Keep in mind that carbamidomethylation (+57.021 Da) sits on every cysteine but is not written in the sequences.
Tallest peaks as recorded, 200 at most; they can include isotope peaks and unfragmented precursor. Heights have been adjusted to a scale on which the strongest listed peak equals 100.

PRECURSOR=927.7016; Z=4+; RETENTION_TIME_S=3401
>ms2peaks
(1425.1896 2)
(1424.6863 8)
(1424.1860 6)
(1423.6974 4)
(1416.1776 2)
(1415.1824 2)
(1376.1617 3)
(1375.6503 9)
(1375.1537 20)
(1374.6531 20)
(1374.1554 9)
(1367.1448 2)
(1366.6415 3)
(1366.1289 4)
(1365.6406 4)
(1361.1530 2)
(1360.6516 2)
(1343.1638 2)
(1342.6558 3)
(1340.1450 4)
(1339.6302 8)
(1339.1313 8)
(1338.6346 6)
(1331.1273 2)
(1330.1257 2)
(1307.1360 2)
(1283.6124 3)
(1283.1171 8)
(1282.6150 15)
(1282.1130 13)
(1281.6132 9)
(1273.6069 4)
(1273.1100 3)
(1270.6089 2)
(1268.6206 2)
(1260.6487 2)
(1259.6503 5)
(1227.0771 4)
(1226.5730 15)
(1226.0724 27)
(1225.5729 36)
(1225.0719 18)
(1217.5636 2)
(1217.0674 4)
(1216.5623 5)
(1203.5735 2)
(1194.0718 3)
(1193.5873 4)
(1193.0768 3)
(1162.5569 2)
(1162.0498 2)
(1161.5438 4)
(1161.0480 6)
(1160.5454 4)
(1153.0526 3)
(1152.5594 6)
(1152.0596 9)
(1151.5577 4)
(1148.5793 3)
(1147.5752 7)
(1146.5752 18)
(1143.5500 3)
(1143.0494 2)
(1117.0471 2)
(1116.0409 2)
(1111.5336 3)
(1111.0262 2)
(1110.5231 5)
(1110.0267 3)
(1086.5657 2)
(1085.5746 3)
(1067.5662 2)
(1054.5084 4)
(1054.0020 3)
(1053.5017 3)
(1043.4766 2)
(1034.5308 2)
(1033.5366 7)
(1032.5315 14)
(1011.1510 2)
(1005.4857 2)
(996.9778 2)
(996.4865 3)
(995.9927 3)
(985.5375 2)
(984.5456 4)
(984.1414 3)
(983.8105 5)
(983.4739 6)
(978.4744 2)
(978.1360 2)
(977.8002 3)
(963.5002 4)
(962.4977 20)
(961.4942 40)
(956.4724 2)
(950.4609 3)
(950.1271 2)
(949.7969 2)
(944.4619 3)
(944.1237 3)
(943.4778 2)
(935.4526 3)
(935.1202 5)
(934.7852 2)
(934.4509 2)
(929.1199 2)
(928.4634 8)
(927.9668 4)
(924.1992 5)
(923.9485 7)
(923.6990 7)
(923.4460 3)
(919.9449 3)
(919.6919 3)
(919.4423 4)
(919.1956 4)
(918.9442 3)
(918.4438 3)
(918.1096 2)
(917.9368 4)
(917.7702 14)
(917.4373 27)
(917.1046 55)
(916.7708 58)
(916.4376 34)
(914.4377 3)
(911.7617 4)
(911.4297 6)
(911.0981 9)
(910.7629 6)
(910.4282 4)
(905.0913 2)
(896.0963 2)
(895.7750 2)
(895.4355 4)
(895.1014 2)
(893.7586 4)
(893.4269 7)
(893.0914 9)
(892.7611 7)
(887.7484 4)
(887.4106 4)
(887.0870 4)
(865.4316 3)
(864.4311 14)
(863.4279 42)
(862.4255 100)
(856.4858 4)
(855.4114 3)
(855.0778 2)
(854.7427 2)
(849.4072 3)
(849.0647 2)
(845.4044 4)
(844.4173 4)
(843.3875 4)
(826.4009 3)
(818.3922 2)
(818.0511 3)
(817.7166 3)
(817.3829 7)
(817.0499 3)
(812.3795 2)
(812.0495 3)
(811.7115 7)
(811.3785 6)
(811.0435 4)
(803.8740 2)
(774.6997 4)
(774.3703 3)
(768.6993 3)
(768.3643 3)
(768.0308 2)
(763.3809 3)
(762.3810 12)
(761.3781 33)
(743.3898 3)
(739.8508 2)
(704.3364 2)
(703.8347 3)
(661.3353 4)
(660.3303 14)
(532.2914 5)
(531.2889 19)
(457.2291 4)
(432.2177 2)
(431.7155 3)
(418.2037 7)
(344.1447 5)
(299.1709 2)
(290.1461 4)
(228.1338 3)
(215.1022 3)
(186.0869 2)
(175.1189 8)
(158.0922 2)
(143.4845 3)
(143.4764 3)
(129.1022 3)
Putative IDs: not identified

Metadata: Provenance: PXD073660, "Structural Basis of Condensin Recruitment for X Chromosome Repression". The material is from Caenorhabditis elegans. Enzymatic digestion was performed using trypsin. Note that the instrument was Orbitrap Ascend.